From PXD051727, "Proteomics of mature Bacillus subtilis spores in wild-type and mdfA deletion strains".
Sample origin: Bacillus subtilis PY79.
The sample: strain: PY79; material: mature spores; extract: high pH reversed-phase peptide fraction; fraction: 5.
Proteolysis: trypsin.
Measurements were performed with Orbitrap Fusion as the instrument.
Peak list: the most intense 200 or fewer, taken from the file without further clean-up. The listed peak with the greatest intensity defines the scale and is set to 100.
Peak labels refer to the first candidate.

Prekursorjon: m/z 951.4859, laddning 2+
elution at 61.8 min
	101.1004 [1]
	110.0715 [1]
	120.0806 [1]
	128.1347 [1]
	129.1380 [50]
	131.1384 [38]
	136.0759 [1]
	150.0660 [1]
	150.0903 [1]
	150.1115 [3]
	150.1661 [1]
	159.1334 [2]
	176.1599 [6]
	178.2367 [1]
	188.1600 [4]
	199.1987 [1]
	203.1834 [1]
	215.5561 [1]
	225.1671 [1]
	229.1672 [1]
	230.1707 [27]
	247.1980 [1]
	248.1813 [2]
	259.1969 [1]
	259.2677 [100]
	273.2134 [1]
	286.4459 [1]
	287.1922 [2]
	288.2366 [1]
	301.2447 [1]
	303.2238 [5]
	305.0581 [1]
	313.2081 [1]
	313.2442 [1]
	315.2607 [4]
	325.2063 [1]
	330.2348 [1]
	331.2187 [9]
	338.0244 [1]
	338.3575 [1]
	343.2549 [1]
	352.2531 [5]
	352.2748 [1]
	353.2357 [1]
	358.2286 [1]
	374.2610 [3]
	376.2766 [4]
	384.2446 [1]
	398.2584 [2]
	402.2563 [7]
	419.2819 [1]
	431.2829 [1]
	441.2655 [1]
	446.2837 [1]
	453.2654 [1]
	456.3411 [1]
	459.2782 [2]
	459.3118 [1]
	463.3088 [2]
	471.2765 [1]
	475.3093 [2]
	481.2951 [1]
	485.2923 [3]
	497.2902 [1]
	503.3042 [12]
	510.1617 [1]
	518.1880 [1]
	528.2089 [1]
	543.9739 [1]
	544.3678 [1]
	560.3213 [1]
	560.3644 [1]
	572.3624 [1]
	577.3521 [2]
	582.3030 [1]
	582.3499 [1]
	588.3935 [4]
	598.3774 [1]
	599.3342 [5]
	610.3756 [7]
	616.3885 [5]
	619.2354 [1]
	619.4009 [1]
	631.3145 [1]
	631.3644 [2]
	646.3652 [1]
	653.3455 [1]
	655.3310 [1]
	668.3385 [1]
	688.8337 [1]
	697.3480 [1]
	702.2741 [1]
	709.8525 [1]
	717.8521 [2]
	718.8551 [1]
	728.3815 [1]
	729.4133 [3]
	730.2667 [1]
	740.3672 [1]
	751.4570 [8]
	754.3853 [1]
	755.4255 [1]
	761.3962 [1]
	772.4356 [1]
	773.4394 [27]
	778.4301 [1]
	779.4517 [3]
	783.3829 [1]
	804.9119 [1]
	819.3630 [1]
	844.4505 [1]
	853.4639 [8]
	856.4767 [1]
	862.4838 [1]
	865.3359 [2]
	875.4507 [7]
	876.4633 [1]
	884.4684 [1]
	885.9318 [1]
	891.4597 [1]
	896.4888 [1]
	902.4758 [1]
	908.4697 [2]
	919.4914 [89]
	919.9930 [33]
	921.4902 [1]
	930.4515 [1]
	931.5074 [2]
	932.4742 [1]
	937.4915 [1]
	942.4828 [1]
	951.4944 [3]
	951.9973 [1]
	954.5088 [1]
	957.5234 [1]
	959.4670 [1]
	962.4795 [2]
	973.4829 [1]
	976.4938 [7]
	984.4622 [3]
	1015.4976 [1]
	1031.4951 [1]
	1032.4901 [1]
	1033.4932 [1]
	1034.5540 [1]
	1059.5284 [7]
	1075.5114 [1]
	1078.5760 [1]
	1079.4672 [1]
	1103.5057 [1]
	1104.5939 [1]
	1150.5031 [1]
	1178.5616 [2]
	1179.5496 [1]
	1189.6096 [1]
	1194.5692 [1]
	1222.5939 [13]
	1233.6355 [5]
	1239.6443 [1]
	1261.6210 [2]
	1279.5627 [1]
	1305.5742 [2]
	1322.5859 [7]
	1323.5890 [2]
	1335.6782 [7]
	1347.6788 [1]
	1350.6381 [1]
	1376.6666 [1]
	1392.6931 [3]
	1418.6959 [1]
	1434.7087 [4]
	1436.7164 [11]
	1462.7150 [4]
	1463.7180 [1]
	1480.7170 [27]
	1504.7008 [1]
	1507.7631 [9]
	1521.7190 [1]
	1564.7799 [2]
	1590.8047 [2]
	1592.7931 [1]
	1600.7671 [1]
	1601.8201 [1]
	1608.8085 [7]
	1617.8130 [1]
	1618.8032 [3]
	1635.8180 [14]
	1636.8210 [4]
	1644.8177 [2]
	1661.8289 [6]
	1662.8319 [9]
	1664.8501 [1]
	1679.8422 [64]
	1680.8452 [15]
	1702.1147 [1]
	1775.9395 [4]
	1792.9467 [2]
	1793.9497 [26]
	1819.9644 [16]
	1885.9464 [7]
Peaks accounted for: 376.2766 is y1; 463.3088 is y2; 577.3521 is y3; 728.3815 is y4; 875.4507 is y5; 976.4938 is y6; 331.2187 is b1; 402.2563 is b2; 503.3042 is b3; 616.3885 is b4; 779.4517 is b5; 446.2837 is y2-NH3; 560.3213 is y3-NH3; 959.4670 is y6-NH3; 1059.5284 is y7-CH4SO; 1222.5939 is y8-CH4SO; 1335.6782 is y9-CH4SO; 1507.7631 is y11-CH4SO; 384.2446 is b2-H2O; 485.2923 is b3-H2O; 598.3774 is b4-H2O; 862.4838 is b6-CH4SO; 908.4697 is b6-H2O; 1462.7150 is b11-CH4SO; 303.2238 is a1; 374.2610 is a2; 475.3093 is a3; 588.3935 is a4; 751.4570 is a5; 919.4914 is precursor-CH4SO(2+); 942.4828 is precursor-H2O(2+); 951.4944 is precursor(2+); 120.0806 is imm F; 136.0759 is imm Y; 230.1707 is intact tag; 128.1347 is reporter; 129.1380 is reporter; 131.1384 is reporter; 919.9930 is precursor-CH4SO(2+) iso1; 951.9973 is precursor(2+) iso1; 1463.7180 is b11-CH4SO iso1
Putative peptide: [+229.1629]-TATIYM[+15.9949]TFENSK[+229.1629] with a sodium ion in place of a proton (+21.982 Da) (unlocalised) (possible, 40%); none of these (possible, 60%)
Measured neutral mass: 1900.957 Da